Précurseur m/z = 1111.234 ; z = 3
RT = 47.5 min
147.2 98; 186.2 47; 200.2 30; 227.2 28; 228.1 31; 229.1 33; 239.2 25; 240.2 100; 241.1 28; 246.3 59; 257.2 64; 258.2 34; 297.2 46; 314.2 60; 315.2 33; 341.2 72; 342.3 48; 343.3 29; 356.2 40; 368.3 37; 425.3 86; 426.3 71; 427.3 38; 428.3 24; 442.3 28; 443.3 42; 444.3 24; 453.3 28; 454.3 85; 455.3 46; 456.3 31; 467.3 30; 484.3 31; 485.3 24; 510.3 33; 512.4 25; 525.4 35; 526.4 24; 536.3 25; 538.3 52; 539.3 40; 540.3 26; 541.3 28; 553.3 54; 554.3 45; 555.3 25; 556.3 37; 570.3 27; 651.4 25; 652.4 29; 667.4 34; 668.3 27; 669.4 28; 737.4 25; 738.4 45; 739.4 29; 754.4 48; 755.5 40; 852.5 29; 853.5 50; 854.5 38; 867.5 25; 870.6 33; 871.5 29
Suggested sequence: EQGQISQVGGGIQQNVEVLPENLVNAQQQVQ
ID confidence: 0.60
Also possible: something unlisted (prob. 0.40)
Identified fragments: 147.2 y1 | 246.3 y2 | 443.3 b4 | 556.3 b5 | 870.6 b8 | 356.2 y3-H2O | 484.3 y4-H2O | 852.5 b8-H2O

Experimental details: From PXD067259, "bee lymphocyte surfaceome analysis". Sample source (organism): Apis mellifera. Protein digestion was performed with trypsin. Instrument used: Orbitrap Exploris 240. Fragmentation used: HCD. Low-resolution MS/MS; allow 0.5 m/z on fragment masses.